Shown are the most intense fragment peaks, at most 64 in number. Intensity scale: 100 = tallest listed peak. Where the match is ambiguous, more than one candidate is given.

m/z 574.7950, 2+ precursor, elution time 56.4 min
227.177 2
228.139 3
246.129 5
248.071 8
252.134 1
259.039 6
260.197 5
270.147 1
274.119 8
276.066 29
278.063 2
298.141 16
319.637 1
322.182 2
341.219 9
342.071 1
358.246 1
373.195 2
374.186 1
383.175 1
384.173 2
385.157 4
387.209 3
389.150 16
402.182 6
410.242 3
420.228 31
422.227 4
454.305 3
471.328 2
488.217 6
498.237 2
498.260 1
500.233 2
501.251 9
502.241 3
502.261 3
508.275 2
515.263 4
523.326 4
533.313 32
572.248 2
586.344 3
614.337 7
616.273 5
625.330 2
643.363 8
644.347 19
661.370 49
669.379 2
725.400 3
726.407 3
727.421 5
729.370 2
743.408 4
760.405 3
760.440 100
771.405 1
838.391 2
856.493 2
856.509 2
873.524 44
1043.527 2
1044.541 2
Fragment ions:
ion	m/z
y2+	260.197
y3+	420.228
y4+	533.313
y5+	661.370
y6+	760.440
y7+	873.524
b2+	276.066
b3+	389.150
b4+	488.217
b5+	616.273
y5-NH3+	644.347
y6-NH3+	743.408
y7-NH3+	856.493
a2+	248.071
int IVQ	341.219
int LC[Carbamidomethyl]L	387.209
int QLC[Carbamidomethyl]	402.182
int IVQL	454.305
int C[Carbamidomethyl]IVQ	501.251
int QLC[Carbamidomethyl]L	515.263
Top hit: DC[Carbamidomethyl]IVQLC[Carbamidomethyl]LK (99%)
Calculated mass: 1147.5730 Da; Error: +2.2 ppm; Bond coverage: 6 of 8; Order not fixed by the main ion series: D1-C2, L8-K9

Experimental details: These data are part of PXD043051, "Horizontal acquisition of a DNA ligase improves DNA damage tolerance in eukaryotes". The sample derives from Adineta vaga. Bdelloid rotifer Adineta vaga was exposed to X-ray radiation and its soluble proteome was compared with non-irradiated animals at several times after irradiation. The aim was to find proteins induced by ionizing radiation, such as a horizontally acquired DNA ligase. Sample details: material: whole animal soluble protein extract. The digesting enzyme was trypsin. Note that the instrument was timsTOF Pro.